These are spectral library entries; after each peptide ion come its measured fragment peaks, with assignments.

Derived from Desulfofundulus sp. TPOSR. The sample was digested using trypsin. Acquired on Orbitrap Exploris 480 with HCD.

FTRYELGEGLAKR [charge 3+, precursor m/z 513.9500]
mass_to_charge = 102.06 | h = 7 | assignment = imm E
mass_to_charge = 120.08 | h = 15 | assignment = imm F
mass_to_charge = 129.10 | h = 10
mass_to_charge = 136.08 | h = 4 | assignment = imm Y
mass_to_charge = 171.15 | h = 9
mass_to_charge = 175.12 | h = 11 | assignment = y1
mass_to_charge = 177.10 | h = 5
mass_to_charge = 186.12 | h = 5
mass_to_charge = 199.14 | h = 5
mass_to_charge = 214.12 | h = 38
mass_to_charge = 272.68 | h = 8 | assignment = y5++
mass_to_charge = 285.19 | h = 14
mass_to_charge = 313.19 | h = 28
mass_to_charge = 365.71 | h = 5 | assignment = y7++
mass_to_charge = 367.24 | h = 4
mass_to_charge = 374.25 | h = 14 | assignment = y3
mass_to_charge = 375.72 | h = 4
mass_to_charge = 384.26 | h = 6
mass_to_charge = 385.26 | h = 4
mass_to_charge = 391.72 | h = 6
mass_to_charge = 412.25 | h = 4
mass_to_charge = 487.34 | h = 6 | assignment = y4
mass_to_charge = 488.28 | h = 5
mass_to_charge = 507.94 | h = 6 | assignment = precursor-H2O+++
mass_to_charge = 544.36 | h = 23 | assignment = y5
mass_to_charge = 559.32 | h = 9
mass_to_charge = 616.34 | h = 100
mass_to_charge = 669.34 | h = 4 | assignment = a5
mass_to_charge = 673.40 | h = 7 | assignment = y6
mass_to_charge = 696.89 | h = 7 | assignment = y12++
mass_to_charge = 697.33 | h = 18 | assignment = b5
mass_to_charge = 698.34 | h = 6
mass_to_charge = 715.41 | h = 82
mass_to_charge = 730.42 | h = 15 | assignment = y7
mass_to_charge = 810.42 | h = 7 | assignment = b6
mass_to_charge = 814.48 | h = 23
mass_to_charge = 822.40 | h = 4
mass_to_charge = 867.44 | h = 12 | assignment = b7
mass_to_charge = 996.48 | h = 4 | assignment = b8
mass_to_charge = 1053.50 | h = 7 | assignment = b9
Certainty: almost certain, 99%

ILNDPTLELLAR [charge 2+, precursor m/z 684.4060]
mass_to_charge = 110.07 | h = 6
mass_to_charge = 120.08 | h = 12
mass_to_charge = 129.10 | h = 27
mass_to_charge = 136.08 | h = 9
mass_to_charge = 141.10 | h = 8
mass_to_charge = 175.12 | h = 12 | assignment = y1
mass_to_charge = 199.18 | h = 50 | assignment = a2
mass_to_charge = 227.18 | h = 28 | assignment = b2
mass_to_charge = 246.16 | h = 5 | assignment = y2
mass_to_charge = 341.22 | h = 6 | assignment = b3
mass_to_charge = 343.16 | h = 8 | assignment = int(LND)
mass_to_charge = 456.25 | h = 9 | assignment = b4
mass_to_charge = 456.78 | h = 18 | assignment = y8++
mass_to_charge = 472.33 | h = 7 | assignment = y4
mass_to_charge = 569.31 | h = 5
mass_to_charge = 569.64 | h = 7
mass_to_charge = 601.37 | h = 11 | assignment = y5
mass_to_charge = 642.36 | h = 14
mass_to_charge = 646.36 | h = 10
mass_to_charge = 676.42 | h = 5
mass_to_charge = 700.36 | h = 6
mass_to_charge = 714.46 | h = 9 | assignment = y6
mass_to_charge = 717.37 | h = 8
mass_to_charge = 760.43 | h = 5
mass_to_charge = 761.40 | h = 5
mass_to_charge = 789.39 | h = 9
mass_to_charge = 804.94 | h = 5
mass_to_charge = 815.51 | h = 12
mass_to_charge = 837.41 | h = 6
mass_to_charge = 845.45 | h = 9
mass_to_charge = 853.46 | h = 7
mass_to_charge = 859.00 | h = 5
mass_to_charge = 912.56 | h = 100 | assignment = y8
mass_to_charge = 915.51 | h = 11
mass_to_charge = 950.50 | h = 6
mass_to_charge = 951.51 | h = 11
mass_to_charge = 1027.58 | h = 23 | assignment = y9
mass_to_charge = 1124.60 | h = 8 | assignment = y10-NH3
mass_to_charge = 1141.63 | h = 55 | assignment = y10
mass_to_charge = 1254.70 | h = 6 | assignment = y11
Certainty: highly likely, 90%